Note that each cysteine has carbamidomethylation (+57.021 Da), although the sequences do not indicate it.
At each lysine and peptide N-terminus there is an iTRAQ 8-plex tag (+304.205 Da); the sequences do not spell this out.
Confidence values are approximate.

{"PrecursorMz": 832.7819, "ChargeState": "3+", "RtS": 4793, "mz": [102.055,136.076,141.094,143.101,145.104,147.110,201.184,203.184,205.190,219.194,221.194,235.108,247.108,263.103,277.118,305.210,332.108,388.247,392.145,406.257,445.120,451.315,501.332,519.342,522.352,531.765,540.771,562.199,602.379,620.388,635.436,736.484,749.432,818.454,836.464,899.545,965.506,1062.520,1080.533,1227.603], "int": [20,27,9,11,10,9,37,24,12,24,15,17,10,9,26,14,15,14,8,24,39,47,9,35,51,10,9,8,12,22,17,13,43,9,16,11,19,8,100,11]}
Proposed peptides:
  TLTESEDFEAAVYTLAK, probability 99%
Elemental formula: C98[13C]14H178N24[15N]2O37; Error: -0.7 ppm; Intensity explained: 71%; Backbone bonds with an ion: 13 of 16; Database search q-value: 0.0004; Protein: N-acylethanolamine-hydrolyzing acid amidase (Naaa, Q5KTC7)
Marked peaks:
mz,ion
102.06,E immonium
136.08,Y immonium
235.11,DF-CO internal
263.10,DF internal
277.12,FE internal
305.21,intact tag
332.11,SED internal
392.15,EDF internal
406.26,b1
451.32,y1
501.33,b2-H2O
519.34,b2
522.35,y2
602.38,b3-H2O
620.39,b3
635.44,y3
736.48,y4
749.43,b4
818.45,b5-H2O
836.46,b5
899.55,y5
965.51,b6
1062.52,b7-H2O
1080.53,b7
1227.60,b8

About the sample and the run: Species of origin: Rattus rattus. Conditions of this sample: material: INS-1E insulinoma cells; strain: INS-1E. The protease here was trypsin. These are HCD spectra acquired on LTQ Orbitrap Velos.